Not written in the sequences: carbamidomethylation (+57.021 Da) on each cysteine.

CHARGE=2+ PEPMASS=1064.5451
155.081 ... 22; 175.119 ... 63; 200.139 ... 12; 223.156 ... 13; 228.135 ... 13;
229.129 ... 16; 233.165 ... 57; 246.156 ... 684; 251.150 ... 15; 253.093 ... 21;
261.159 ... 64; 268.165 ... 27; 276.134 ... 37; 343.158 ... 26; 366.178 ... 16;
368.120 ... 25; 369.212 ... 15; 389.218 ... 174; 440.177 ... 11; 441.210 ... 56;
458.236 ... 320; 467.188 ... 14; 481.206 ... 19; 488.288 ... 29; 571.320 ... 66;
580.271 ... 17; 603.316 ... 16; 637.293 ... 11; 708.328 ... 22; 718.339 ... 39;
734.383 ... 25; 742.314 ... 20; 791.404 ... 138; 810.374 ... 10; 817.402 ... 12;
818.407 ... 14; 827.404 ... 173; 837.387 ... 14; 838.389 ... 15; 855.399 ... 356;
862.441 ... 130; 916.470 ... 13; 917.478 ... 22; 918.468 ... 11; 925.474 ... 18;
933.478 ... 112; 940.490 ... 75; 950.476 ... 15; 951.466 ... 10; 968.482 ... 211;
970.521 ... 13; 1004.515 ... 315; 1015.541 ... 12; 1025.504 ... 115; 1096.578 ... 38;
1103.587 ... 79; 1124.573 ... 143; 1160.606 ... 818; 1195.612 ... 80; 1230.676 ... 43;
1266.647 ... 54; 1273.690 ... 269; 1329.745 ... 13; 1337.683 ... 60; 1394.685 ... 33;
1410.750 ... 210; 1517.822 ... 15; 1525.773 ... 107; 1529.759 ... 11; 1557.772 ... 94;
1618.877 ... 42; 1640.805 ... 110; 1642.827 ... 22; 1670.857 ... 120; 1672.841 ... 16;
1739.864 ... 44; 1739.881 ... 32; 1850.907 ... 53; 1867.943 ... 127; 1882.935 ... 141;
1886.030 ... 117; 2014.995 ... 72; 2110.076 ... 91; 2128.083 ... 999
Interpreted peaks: {"y1": 175.119, "y2": 246.156, "y4": 458.236, "y5": 571.320, "y6": 734.383, "y7": 791.404, "y8": 862.441, "y9": 933.478, "y10": 1004.515, "y11": 1103.587, "y12": 1160.606, "y13": 1273.690, "y14": 1410.750, "y15": 1525.773, "y16": 1640.805, "y17": 1739.864, "y18": 1867.943, "y19": 2014.995, "b2": 261.159, "b3": 389.218, "b4": 488.288, "b5": 603.316, "b6": 718.339, "b7": 855.399, "b8": 968.482, "b9": 1025.504, "b10": 1124.573, "b11": 1195.612, "b12": 1266.647, "b13": 1337.683, "b15": 1557.772, "b16": 1670.857, "b18": 1882.935, "y2-NH3": 229.129, "y4-NH3": 441.210, "y18-NH3": 1850.907, "b7-H2O": 837.387, "b8-H2O": 950.476, "a2": 233.165, "a7": 827.404, "a8": 940.490, "a10": 1096.578, "p": 2128.083, "internal QV-CO": 200.139, "internal HI-CO": 223.156, "internal QV": 228.135, "internal HI": 251.150, "internal DH": 253.093, "internal FQ": 276.134, "internal QVD": 343.158, "internal DHI": 366.178, "internal DDH": 368.120, "internal VDDH": 467.188, "internal DDHI": 481.206, "b7-H2O isotope": 838.389}
Call: IFQVDDHIGVAAAGYIPDAR (99%)
Mods: none; Formula: C96H146N26O29; Calculated mass: 2127.0749 Da; Cleavages seen: 18 of 19; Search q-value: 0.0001; Protein match: Proteasome subunit alpha (psmA1, A0A060HMB0); Residues: 66-85; Protein's organism: Nitrososphaera viennensis; Observed mass: 2127.076 Da

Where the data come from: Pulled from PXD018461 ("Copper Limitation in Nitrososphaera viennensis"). Sample source (organism): Nitrososphaera viennensis EN76. Recorded for this sample: strain: EN76; material: cells; treatment: copper limitation (TETA chelator); time: 13 days; extract: TRIzol protein extract. The enzyme used for digestion was trypsin. The peptides were measured on Q Exactive Plus. Processing: isotope clusters collapsed and converted to charge 1; other peaks left as measured.